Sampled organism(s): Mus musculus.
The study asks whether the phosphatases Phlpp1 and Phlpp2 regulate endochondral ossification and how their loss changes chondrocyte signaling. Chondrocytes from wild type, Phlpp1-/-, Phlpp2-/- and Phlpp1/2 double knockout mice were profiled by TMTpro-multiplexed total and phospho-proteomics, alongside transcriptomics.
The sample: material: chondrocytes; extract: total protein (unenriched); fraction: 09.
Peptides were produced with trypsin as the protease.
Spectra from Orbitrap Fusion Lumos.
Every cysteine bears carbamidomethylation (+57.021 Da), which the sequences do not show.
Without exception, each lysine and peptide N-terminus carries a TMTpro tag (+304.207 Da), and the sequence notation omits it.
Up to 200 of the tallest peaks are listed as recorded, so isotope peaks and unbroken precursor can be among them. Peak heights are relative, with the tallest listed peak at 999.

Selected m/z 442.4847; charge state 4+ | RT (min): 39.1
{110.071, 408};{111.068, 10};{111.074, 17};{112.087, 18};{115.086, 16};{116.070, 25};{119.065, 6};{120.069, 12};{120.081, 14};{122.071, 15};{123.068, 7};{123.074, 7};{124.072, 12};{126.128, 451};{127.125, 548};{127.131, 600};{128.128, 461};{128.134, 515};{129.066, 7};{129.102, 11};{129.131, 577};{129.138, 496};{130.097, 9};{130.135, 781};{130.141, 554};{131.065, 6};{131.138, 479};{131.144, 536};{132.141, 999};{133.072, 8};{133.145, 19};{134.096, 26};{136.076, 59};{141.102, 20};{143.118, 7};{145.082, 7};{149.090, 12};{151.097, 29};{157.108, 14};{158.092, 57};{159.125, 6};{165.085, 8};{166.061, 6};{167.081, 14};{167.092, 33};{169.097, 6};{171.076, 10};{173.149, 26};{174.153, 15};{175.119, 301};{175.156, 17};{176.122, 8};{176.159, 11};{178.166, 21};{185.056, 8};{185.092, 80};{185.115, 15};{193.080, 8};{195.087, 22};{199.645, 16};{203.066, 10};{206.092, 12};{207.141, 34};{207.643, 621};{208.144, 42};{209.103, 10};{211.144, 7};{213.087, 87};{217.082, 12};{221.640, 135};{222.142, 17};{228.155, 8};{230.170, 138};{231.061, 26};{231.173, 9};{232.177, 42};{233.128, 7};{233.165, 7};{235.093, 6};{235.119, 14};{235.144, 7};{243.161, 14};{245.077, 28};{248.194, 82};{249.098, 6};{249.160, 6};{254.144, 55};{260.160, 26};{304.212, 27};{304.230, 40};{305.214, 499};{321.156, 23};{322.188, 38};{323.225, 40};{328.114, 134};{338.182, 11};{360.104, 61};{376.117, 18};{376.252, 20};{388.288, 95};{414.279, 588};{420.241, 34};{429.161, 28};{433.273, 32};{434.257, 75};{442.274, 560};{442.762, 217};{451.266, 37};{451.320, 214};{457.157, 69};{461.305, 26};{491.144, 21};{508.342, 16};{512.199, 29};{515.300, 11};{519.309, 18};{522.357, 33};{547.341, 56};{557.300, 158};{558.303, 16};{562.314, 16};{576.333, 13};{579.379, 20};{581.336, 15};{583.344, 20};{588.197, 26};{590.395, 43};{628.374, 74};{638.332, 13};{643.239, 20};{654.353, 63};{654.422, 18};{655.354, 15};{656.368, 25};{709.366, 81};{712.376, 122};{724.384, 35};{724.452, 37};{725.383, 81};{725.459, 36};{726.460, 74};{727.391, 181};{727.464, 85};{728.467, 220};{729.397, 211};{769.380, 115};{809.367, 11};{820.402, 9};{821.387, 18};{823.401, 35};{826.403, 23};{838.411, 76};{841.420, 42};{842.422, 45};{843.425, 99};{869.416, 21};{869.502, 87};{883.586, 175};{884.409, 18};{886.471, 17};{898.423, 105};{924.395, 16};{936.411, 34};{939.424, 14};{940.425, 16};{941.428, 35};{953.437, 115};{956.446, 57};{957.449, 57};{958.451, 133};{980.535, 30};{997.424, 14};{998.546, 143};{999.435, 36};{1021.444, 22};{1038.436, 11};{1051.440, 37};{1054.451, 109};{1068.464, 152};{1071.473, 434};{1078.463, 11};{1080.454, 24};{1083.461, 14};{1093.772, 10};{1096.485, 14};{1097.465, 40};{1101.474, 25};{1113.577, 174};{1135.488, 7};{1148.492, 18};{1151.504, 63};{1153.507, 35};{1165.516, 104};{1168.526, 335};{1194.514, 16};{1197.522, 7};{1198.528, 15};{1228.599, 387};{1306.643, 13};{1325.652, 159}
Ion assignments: 175.119 -> y1+; 304.212 -> y2++; 869.502 -> y4+; 998.546 -> y5+; 1113.577 -> y6+; 1228.599 -> y7+; 1325.652 -> y8+; 221.640 -> b1++; 654.353 -> b3+; 769.380 -> b4+; 898.423 -> b5+; 157.108 -> y1-H2O+; 158.092 -> y1-NH3+; 590.395 -> y2-NH3+; 980.535 -> y5-H2O+; 414.279 -> a1+; 328.114 -> internal PDD; 360.104 -> internal DDE; 376.117 -> internal DEM; 457.157 -> internal PDDE; 491.144 -> internal DDEM; 588.197 -> internal PDDEM; 110.071 -> immonium H; 112.087 -> immonium R-NH3; 305.214 -> whole tag; 126.128 -> tag reporter; 127.125 -> tag reporter; 127.131 -> tag reporter; 128.128 -> tag reporter; 128.134 -> tag reporter; 129.131 -> tag reporter; 129.138 -> tag reporter; 130.135 -> tag reporter; 130.141 -> tag reporter; 131.138 -> tag reporter; 131.144 -> tag reporter; 132.141 -> tag reporter; 133.145 -> tag reporter; 111.074 -> immonium H isotope; 176.122 -> y1+ isotope; 222.142 -> b1++ isotope; 655.354 -> b3+ isotope
Likeliest peptide: HPDDEMMKR, confident, 99%
Modified residues: only the fixed ones
Molecular formula: C62[13C]14H125N17[15N]4O22S2
Calculated mass: 1765.9101 Da
Precursor mass error: -0.2 ppm
Bond coverage: 7 of 8
From protein: Cartilage-associated protein (Crtap, Q9CYD3)
Protein's organism: Mus musculus
Order not shown by the fragments: none